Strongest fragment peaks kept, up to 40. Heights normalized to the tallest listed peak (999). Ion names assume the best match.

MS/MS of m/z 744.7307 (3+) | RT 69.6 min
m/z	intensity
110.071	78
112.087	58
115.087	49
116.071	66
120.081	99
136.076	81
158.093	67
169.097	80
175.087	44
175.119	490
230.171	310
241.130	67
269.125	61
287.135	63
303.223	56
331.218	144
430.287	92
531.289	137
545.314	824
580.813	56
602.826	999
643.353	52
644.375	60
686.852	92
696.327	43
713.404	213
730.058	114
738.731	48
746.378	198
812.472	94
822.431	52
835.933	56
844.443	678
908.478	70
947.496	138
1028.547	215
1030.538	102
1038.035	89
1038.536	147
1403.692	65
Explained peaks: y1 (175.119), y5 (531.289), y6 (644.375), y8 (947.496), y10^2 (602.826), y15^2 (844.443), b1 (331.218), b2 (430.287), b3 (545.314), b5 (713.404), b6 (812.472), b8 (1028.547), b10^2 (643.353), b15^2 (908.478), y1-NH3 (158.093), y2-NH3 (287.135), y12-NH3 (1403.692), y15-NH3^2 (835.933), a1 (303.223), p-H2O^3 (738.731), internal PA (169.097), imm(R-NH3) (112.087), cleaved tag (230.171)
Rank 1: [TMT6plex]-TVDPAVTDTRW[Oxidation]TIGGIER 75%

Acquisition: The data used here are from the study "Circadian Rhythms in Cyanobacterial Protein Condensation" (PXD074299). organism=Synechococcus elongatus PCC 7942 = FACHB-805. The study asks how the circadian clock controls glycogen metabolism in the cyanobacterium Synechococcus elongatus PCC 7942, focusing on rhythmic condensation of glycogen synthase GlgA. Cells collected at dawn and dusk were separated into insoluble pellet and soluble supernatant fractions, and their proteomes were compared by TMT-labelled quantitative proteomics. The sample: strain: PCC 7942; time: dawn; extract: insoluble pellet fraction. Digestion enzyme: trypsin. The fragmentation method was HCD, and the measurements were made on Orbitrap Fusion Lumos.